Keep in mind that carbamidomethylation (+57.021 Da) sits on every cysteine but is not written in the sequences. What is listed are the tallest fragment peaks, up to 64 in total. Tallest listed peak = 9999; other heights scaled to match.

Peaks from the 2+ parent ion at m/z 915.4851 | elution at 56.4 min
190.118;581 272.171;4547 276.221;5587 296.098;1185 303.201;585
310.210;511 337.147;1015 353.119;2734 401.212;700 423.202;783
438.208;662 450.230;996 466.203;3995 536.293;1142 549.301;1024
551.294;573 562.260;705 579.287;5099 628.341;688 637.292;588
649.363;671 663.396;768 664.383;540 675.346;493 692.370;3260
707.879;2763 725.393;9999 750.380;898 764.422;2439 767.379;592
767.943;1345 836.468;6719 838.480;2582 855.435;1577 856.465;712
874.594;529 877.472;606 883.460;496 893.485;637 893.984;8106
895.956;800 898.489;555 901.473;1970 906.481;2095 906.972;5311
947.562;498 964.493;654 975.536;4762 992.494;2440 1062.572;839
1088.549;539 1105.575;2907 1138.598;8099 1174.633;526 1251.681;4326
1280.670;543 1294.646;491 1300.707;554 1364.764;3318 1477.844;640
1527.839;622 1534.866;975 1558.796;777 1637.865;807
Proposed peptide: (+43.01)-DHGLLIYHIPQVEPR (very high)
Elemental formula: C83H128N24O23
Precursor mass error: -1.5 ppm
Share of listed intensity explained: 66%
Bonds covered: 12 of 14
Source protein: Small ribosomal subunit protein mS40 (MRPS18B, Q9Y676)
Location: 159-173
Organism: Homo sapiens
Measured neutral mass: 1828.956 Da
Order not shown by the fragments: Q11-V12, P14-R15
Labelled peaks: 725.393 -> y6 | 1138.598 -> y9 | 836.468 -> y14²⁺ | 906.972 -> precursor-NH3²⁺ | 579.287 -> b5 | 975.536 -> y8 | 272.171 -> y2 | 1251.681 -> y10 | 466.203 -> b4 | 1364.764 -> y11 | 692.370 -> b6 | 1105.575 -> b9 | 353.119 -> b3 | 838.480 -> y7 | 992.494 -> b8 | 906.481 -> precursor-H2O²⁺ | 855.435 -> b7 | 767.943 -> y13²⁺ | 296.098 -> b2 | 1534.866 -> y13 | 1558.796 -> b13 | 401.212 -> y3 | 628.341 -> y5 | 438.208 -> a4 | 964.493 -> a8 | 1477.844 -> y12 | 551.294 -> a5

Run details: In terms of species, the sample is from Homo sapiens. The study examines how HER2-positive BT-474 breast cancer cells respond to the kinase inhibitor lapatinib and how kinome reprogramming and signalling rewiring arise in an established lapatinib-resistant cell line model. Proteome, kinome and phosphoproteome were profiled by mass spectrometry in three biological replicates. Sample conditions: strain: BT-474; material: cultured breast cancer cells; extract: full proteome, hydrophilic strong anion exchange fractionation; fraction: 13. Protein cleavage by trypsin. Fragmentation mode: HCD.